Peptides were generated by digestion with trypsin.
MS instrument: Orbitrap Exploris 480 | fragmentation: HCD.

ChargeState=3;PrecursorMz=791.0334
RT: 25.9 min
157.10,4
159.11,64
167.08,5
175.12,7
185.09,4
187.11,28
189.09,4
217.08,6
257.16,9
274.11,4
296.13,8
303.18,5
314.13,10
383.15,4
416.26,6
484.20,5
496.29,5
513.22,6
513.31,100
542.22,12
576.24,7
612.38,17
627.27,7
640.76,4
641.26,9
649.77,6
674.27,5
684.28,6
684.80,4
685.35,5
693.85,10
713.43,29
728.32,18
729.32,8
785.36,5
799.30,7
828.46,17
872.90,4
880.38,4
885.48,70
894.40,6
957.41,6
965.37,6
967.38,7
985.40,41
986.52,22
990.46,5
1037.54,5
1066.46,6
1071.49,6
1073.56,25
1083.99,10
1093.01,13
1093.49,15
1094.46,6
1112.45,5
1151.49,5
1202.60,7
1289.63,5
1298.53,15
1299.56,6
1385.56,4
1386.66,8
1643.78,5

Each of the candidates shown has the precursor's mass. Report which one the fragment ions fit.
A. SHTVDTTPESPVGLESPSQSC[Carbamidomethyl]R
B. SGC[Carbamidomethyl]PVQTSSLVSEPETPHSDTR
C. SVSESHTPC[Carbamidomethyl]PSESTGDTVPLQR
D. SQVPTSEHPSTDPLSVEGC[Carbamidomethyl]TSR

C
Matched b and y ions stand at 1 for A, 1 for B, 26 for C and 1 for D.

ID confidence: 0.99
Peak labels: 175.12 is y1, 303.18 is y2, 416.26 is y3, 513.31 is y4, 257.16 is y4^2+, 612.38 is y5, 713.43 is y6, 828.46 is y7, 885.48 is y8, 986.52 is y9, 1073.56 is y10, 1202.60 is y11, 1289.63 is y12, 1386.66 is y13, 693.85 is y13^2+, 1643.78 is y15, 872.90 is y16^2+, 1093.01 is y20^2+, 187.11 is b2, 627.27 is b6, 314.13 is b6^2+, 728.32 is b7, 985.40 is b9, 1298.53 is b12, 649.77 is b12^2+, 1385.56 is b13, 496.29 is y4-17, 1083.99 is y20-18^2+, 967.38 is b9-18, 484.20 is b9-18^2+, 1151.49 is b11-18, 576.24 is b11-18^2+, 640.76 is b12-18^2+, 684.28 is b13-18^2+, 159.11 is a2, 957.41 is a9, 785.36 is precursor-17^3+, 157.10 is internal PS-28, 167.08 is internal PS-18, 185.09 is internal PS, 189.09 is internal ST, 217.08 is internal SE, 274.11 is internal TGD